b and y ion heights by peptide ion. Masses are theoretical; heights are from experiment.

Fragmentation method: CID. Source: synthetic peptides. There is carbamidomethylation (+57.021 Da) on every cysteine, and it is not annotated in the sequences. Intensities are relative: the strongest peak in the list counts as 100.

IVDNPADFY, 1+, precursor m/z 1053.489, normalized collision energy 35
pk 328.187 1 (b3)
pk 329.150 1 (y2)
pk 442.230 5 (b4)
pk 444.177 1 (y3)
pk 515.214 1 (y4)
pk 539.282 2 (b5)
pk 610.320 8 (b6)
pk 612.266 48 (y5)
pk 725.346 55 (b7)
pk 726.309 9 (y6)
pk 841.336 2 (y7)
pk 872.415 100 (b8)
pk 940.405 1 (y8)

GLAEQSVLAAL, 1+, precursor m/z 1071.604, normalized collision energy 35
pk 371.193 2 (b4)
pk 387.260 1 (y4)
pk 486.329 1 (y5)
pk 499.251 5 (b5)
pk 573.361 1 (y6)
pk 586.283 1 (b6)
pk 685.352 12 (b7)
pk 701.419 1 (y7)
pk 798.436 17 (b8)
pk 830.462 1 (y8)
pk 869.473 54 (b9)
pk 901.499 1 (y9)
pk 940.510 100 (b10)
pk 1014.583 1 (y10)

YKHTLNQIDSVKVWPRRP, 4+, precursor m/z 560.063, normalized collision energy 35
pk 215.116 2 (b3^2+)
pk 215.124 2 (b5^3+)
pk 253.138 1 (b6^3+)
pk 263.166 1 (y4^2+)
pk 265.640 1 (b4^2+)
pk 270.829 1 (y6^3+)
pk 272.172 1 (y2)
pk 292.166 22 (b2)
pk 313.528 3 (y7^3+)
pk 322.182 3 (b5^2+)
pk 333.519 1 (b8^3+)
pk 346.550 1 (y8^3+)
pk 356.206 3 (y5^2+)
pk 371.861 1 (b9^3+)
pk 375.561 13 (y9^3+)
pk 379.203 6 (b6^2+)
pk 400.872 1 (b10^3+)
pk 405.740 4 (y6^2+)
pk 413.903 11 (y10^3+)
pk 428.273 1 (y3)
pk 429.224 6 (b3)
pk 443.233 14 (b7^2+)
pk 451.598 8 (y11^3+)
pk 469.788 14 (y7^2+)
pk 476.593 3 (b12^3+)
pk 494.284 7 (y12^3+)
pk 499.775 25 (b8^2+)
pk 509.616 4 (b13^3+)
pk 519.322 16 (y8^2+)
pk 525.326 16 (y4)
pk 530.272 9 (b4)
pk 532.299 25 (y13^3+)
pk 562.838 3 (y9^2+)
pk 569.993 4 (y14^3+)
pk 571.642 5 (b14^3+)
pk 600.804 4 (b10^2+)
pk 603.993 37 (b15^3+)
pk 620.352 100 (y10^2+)
pk 656.027 2 (b16^3+)
pk 676.893 36 (y11^2+)
pk 692.060 6 (y17^3+)
pk 711.405 2 (y5)
pk 714.386 4 (b12^2+)
pk 740.923 30 (y12^2+)
pk 757.399 4 (b6)
pk 763.920 2 (b13^2+)
pk 797.944 22 (y13^2+)
pk 810.473 1 (y6)
pk 854.486 10 (y14^2+)
pk 885.458 3 (b7)
pk 905.010 10 (y15^2+)
pk 905.486 10 (b15^2+)
pk 938.568 1 (y7)
pk 973.540 1 (y16^2+)
pk 983.536 1 (b16^2+)
pk 998.542 1 (b8)
pk 1037.587 1 (y17^2+)
pk 1037.637 1 (y8)
pk 1113.569 2 (b9)
pk 1200.601 1 (b10)

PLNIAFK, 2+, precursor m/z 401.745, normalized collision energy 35
pk 147.113 6 (y1)
pk 211.144 18 (b2)
pk 294.181 10 (y2)
pk 325.187 11 (b3)
pk 353.218 1 (y6^2+)
pk 365.218 11 (y3)
pk 438.271 5 (b4)
pk 478.302 10 (y4)
pk 509.308 7 (b5)
pk 592.345 100 (y5)
pk 656.377 7 (b6)
pk 705.429 34 (y6)

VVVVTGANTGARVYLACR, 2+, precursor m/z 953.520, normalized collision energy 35
pk 298.213 26 (b3)
pk 335.150 16 (y2)
pk 397.281 19 (b4)
pk 406.187 24 (y3)
pk 498.329 17 (b5)
pk 519.271 52 (y4)
pk 533.285 16 (y9^2+)
pk 555.350 12 (b6)
pk 563.322 10 (b12^2+)
pk 612.857 11 (b13^2+)
pk 626.387 18 (b7)
pk 640.830 27 (y11^2+)
pk 676.349 22 (y12^2+)
pk 682.334 67 (y5)
pk 694.388 16 (b14^2+)
pk 704.859 36 (y13^2+)
pk 740.430 10 (b8)
pk 755.383 47 (y14^2+)
pk 781.403 100 (y6)
pk 804.917 33 (y15^2+)
pk 841.478 34 (b9)
pk 854.452 66 (y16^2+)
pk 866.464 29 (b17^2+)
pk 898.499 35 (b10)
pk 937.504 65 (y7)
pk 1008.541 14 (y8)
pk 1065.562 17 (y9)
pk 1125.637 46 (b12)
pk 1166.610 24 (y10)
pk 1224.706 42 (b13)
pk 1280.653 4 (y11)
pk 1351.690 7 (y12)
pk 1387.769 49 (b14)
pk 1408.711 6 (y13)
pk 1500.853 35 (b15)
pk 1509.759 12 (y14)
pk 1571.890 40 (b16)
pk 1707.896 2 (y16)
pk 1731.921 49 (b17)

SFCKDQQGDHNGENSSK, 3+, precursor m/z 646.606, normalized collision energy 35
pk 218.114 1 (y4^2+)
pk 234.145 2 (y2)
pk 235.108 8 (b2)
pk 321.177 5 (y3)
pk 395.138 16 (b3)
pk 435.220 12 (y4)
pk 436.696 45 (y8^2+)
pk 522.721 13 (y10^2+)
pk 523.233 4 (b4)
pk 564.262 8 (y5)
pk 602.246 17 (b10^2+)
pk 621.284 27 (y6)
pk 638.260 43 (b5)
pk 659.267 16 (b11^2+)
pk 687.778 2 (b12^2+)
pk 708.293 35 (y13^2+)
pk 735.327 30 (y7)
pk 766.319 2 (b6)
pk 772.340 36 (y14^2+)
pk 809.321 7 (b14^2+)
pk 852.356 100 (y15^2+)
pk 852.837 100 (b15^2+)
pk 872.386 9 (y8)
pk 894.377 2 (b7)
pk 896.353 13 (b16^2+)
pk 987.413 2 (y9)
pk 1044.434 5 (y10)
pk 1066.426 17 (b9)
pk 1300.551 2 (y12)
pk 1317.528 1 (b11)
pk 1415.578 3 (y13)

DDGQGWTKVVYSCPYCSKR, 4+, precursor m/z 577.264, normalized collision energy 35
pk 175.119 2 (y1)
pk 184.097 1 (y4^3+)
pk 231.061 6 (b2)
pk 238.451 1 (y5^3+)
pk 288.083 5 (b3)
pk 303.214 1 (y2)
pk 324.146 1 (y7^3+)
pk 353.157 1 (y8^3+)
pk 357.174 3 (y5^2+)
pk 390.246 1 (y3)
pk 405.700 4 (y6^2+)
pk 407.511 5 (y9^3+)
pk 416.141 5 (b4)
pk 440.534 5 (y10^3+)
pk 444.696 4 (b8^2+)
pk 473.163 4 (b5)
pk 473.557 4 (y11^3+)
pk 485.715 10 (y7^2+)
pk 494.230 10 (b9^2+)
pk 516.255 8 (y12^3+)
pk 529.231 18 (y8^2+)
pk 543.764 13 (b10^2+)
pk 549.938 14 (y13^3+)
pk 550.277 14 (y4)
pk 610.763 46 (y9^2+)
pk 611.964 54 (y14^3+)
pk 625.296 6 (b11^2+)
pk 630.971 21 (y15^3+)
pk 659.242 8 (b6)
pk 660.297 44 (y10^2+)
pk 668.812 4 (b12^2+)
pk 673.657 7 (y16^3+)
pk 692.664 100 (y17^3+)
pk 709.831 20 (y11^2+)
pk 711.312 10 (b18^3+)
pk 713.340 5 (y5)
pk 731.007 5 (y18^3+)
pk 760.290 3 (b7)
pk 797.354 1 (b14^2+)
pk 810.393 4 (y6)
pk 824.403 1 (y13^2+)
pk 888.385 5 (b8)
pk 917.442 1 (y14^2+)
pk 970.423 2 (y7)
pk 987.453 4 (b9)
pk 1002.417 1 (b17^2+)
pk 1038.493 1 (y17^2+)
pk 1057.455 1 (y8)
pk 1066.464 1 (b18^2+)
pk 1086.521 1 (b10)
pk 1220.519 1 (y9)
pk 1249.585 1 (b11)
pk 1319.587 1 (y10)

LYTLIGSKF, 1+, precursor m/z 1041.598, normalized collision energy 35
pk 294.181 5 (y2)
pk 378.202 57 (b3)
pk 381.213 11 (y3)
pk 438.235 90 (y4)
pk 491.286 77 (b4)
pk 551.319 72 (y5)
pk 604.370 75 (b5)
pk 661.392 73 (b6)
pk 664.403 53 (y6)
pk 748.424 65 (b7)
pk 765.451 81 (y7)
pk 876.519 100 (b8)
pk 928.514 14 (y8)

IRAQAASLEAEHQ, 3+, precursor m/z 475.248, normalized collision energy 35
pk 147.076 4 (y1)
pk 171.118 1 (b3^2+)
pk 207.093 1 (y3^2+)
pk 235.148 3 (b4^2+)
pk 242.611 2 (y4^2+)
pk 270.192 4 (b2)
pk 270.666 4 (b5^2+)
pk 284.135 20 (y2)
pk 306.185 30 (b6^2+)
pk 307.132 8 (y5^2+)
pk 341.230 15 (b3)
pk 349.701 20 (b7^2+)
pk 363.674 28 (y6^2+)
pk 406.243 64 (b8^2+)
pk 407.190 34 (y7^2+)
pk 413.178 43 (y3)
pk 442.709 3 (y8^2+)
pk 469.288 22 (b4)
pk 470.764 1 (b9^2+)
pk 484.215 80 (y4)
pk 506.283 39 (b10^2+)
pk 540.325 9 (b5)
pk 542.257 1 (y10^2+)
pk 570.804 45 (b11^2+)
pk 577.775 1 (y11^2+)
pk 611.362 23 (b6)
pk 613.258 100 (y5)
pk 639.333 49 (b12^2+)
pk 698.394 23 (b7)
pk 726.342 12 (y6)
pk 811.478 10 (b8)
pk 813.374 21 (y7)
pk 884.411 1 (y8)
pk 940.521 1 (b9)

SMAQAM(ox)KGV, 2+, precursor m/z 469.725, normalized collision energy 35
pk 175.108 3 (y2)
pk 219.080 36 (b2)
pk 261.141 1 (y5^2+)
pk 290.117 15 (b3)
pk 303.203 22 (y3)
pk 325.171 3 (y6^2+)
pk 360.689 40 (y7^2+)
pk 382.675 3 (b7^2+)
pk 411.186 100 (b8^2+)
pk 418.175 22 (b4)
pk 426.209 17 (y8^2+)
pk 450.238 25 (y4)
pk 489.213 17 (b5)
pk 521.275 30 (y5)
pk 636.248 10 (b6)
pk 649.334 28 (y6)
pk 720.371 67 (y7)
pk 764.343 14 (b7)
pk 821.364 17 (b8)

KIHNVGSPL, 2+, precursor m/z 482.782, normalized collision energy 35
pk 229.155 100 (y2)
pk 242.186 4 (b2)
pk 296.682 1 (b5^2+)
pk 316.187 7 (y3)
pk 325.193 1 (b6^2+)
pk 362.193 2 (y7^2+)
pk 368.709 4 (b7^2+)
pk 373.208 8 (y4)
pk 379.245 25 (b3)
pk 417.235 32 (b8^2+)
pk 418.735 1 (y8^2+)
pk 472.277 8 (y5)
pk 493.288 5 (b4)
pk 586.320 15 (y6)
pk 592.357 24 (b5)
pk 649.378 8 (b6)
pk 723.378 12 (y7)
pk 736.410 84 (b7)
pk 833.463 1 (b8)
pk 836.462 2 (y8)